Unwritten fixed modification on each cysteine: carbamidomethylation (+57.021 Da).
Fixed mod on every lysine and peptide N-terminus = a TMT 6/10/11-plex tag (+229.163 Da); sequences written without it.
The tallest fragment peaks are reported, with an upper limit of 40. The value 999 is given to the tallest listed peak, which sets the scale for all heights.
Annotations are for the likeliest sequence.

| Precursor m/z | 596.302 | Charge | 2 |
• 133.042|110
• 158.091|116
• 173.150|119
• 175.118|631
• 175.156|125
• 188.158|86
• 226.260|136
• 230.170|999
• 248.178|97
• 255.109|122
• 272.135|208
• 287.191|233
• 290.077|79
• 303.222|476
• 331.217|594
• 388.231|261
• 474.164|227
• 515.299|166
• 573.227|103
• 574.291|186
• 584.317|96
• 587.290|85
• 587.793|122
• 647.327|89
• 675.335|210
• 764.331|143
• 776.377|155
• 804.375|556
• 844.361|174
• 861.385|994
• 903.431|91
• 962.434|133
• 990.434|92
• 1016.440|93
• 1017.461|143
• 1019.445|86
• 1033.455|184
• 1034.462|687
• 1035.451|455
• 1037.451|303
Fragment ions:
y1 +R: 175.118
y3 +VN: 388.231
y6 +SCE: 764.331
y7 +P: 861.385
b1 +T: 331.217
b3 +PS: 515.299
b4 +C: 675.335
b5 +E: 804.375
b6 +V: 903.431
y1-NH3: 158.091
y2-NH3: 272.135
y7-NH3: 844.361
a1: 303.222
a5: 776.377
p-H2O 2+: 587.290
p-NH3 2+: 587.793
CE internal: 290.077
PSCE internal: 474.164
imm(C(cam)): 133.042
intact tag: 230.170
Plausible peptides: {"TPSCEVNR": "99%"}
PTMs: only the fixed ones
Chemical formula: C45[13C]4H83N14[15N]O17S
Share of listed intensity explained: 64%
Bond coverage: 7 of 7
Observed mass: 1190.589 Da

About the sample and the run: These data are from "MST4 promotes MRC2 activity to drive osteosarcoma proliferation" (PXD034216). Taxon: Homo sapiens. Protein cleavage by trypsin. Acquisition: HCD on Orbitrap Fusion.